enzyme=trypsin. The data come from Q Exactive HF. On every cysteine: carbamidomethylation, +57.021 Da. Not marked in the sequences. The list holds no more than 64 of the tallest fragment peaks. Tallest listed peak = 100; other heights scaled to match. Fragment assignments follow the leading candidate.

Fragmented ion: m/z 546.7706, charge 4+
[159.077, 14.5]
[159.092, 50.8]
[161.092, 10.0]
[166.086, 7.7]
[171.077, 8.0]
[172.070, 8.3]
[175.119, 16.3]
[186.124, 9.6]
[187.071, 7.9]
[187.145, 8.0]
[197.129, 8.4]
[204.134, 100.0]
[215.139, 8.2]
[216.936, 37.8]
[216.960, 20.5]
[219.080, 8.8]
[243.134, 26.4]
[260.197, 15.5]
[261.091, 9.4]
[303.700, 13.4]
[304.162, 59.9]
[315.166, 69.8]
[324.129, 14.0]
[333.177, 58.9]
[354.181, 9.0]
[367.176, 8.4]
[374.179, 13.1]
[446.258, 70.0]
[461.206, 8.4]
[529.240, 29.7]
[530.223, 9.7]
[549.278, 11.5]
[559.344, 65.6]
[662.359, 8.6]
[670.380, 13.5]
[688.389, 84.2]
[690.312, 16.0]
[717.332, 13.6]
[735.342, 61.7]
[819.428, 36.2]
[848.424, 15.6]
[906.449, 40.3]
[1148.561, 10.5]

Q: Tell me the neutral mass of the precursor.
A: Multiplying (m/z − 1.00728) by 4 gives a neutral mass of 2183.053 Da.

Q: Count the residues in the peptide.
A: Residues: 21.

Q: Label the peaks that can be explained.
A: 159.077 (a2); 159.092 (imm. W); 172.070 (int. GGG); 186.124 (y2-H2O); 187.071 (b2); 204.134 (y2); 215.139 (int. EL-CO); 219.080 (int. SM); 243.134 (int. EL); 261.091 (int. ME); 315.166 (b3); 333.177 (y3); 446.258 (y4); 461.206 (int. SMEL); 549.278 (int. KFSW); 559.344 (y5); 670.380 (y6-H2O); 688.389 (y6); 717.332 (b6-H2O); 735.342 (b6); 819.428 (y7); 848.424 (b7); 906.449 (y8); 1148.561 (y12)

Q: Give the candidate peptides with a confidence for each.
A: ADKFSWISTGGGASMELLEGK, probability 0.99